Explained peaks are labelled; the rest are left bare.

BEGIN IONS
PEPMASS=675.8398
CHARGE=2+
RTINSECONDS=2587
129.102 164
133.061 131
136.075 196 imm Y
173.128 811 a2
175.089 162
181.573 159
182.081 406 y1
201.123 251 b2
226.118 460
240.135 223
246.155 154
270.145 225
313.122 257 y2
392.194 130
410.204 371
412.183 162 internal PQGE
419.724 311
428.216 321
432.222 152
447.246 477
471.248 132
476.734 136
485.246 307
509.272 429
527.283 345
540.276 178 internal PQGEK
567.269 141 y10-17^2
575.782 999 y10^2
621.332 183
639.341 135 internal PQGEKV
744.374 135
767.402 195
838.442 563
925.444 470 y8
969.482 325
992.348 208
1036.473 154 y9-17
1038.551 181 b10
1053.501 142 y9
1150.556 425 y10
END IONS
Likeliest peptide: SLPQGEKVQAMY
ID confidence: highly likely, 90%
Runners-up: n/a
Backbone bonds with an ion: 5 of 11
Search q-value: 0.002
Species: Homo sapiens
Neutral mass: 1349.665 Da
Termini: one end was not made by the enzyme

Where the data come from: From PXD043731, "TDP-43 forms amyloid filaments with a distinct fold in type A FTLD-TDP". The sample was taken from Homo sapiens. The digestion used chymotrypsin. Mass spectrometer Orbitrap Eclipse, fragmentation HCD.